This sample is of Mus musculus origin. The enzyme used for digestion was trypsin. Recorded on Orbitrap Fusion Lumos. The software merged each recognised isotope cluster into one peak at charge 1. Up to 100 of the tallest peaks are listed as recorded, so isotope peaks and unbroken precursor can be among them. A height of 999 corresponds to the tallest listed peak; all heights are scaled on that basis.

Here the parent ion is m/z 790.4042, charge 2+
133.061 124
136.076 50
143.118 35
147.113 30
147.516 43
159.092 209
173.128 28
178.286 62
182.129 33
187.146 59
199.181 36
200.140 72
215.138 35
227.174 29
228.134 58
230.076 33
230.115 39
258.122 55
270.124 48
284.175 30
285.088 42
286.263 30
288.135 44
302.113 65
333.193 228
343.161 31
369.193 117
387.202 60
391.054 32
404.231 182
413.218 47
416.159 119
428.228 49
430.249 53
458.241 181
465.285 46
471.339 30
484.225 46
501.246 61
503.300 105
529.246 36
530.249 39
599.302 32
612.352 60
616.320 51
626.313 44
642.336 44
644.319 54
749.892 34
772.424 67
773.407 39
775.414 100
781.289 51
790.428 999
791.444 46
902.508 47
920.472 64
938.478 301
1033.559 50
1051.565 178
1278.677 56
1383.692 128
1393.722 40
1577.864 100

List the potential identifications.
WDNLIYYALSGHK, 90%

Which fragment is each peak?
136.076 = immonium Y, 147.113 = y1, 159.092 = immonium W, 284.175 = y2, 302.113 = b2, 343.161 = int DNL, 416.159 = b3, 428.228 = y4, 501.246 = a4, 529.246 = b4, 612.352 = y6, 642.336 = b5, 775.414 = y7, 920.472 = y8-H2O, 938.478 = y8, 1033.559 = y9-H2O, 1051.565 = y9, 1278.677 = y11, 1393.722 = y12

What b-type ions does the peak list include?
b2, b3, b4 and b5.

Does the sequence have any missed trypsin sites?
No site was missed.

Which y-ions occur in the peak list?
y1, y2, y4, y6, y7, y8, y9, y11 and y12.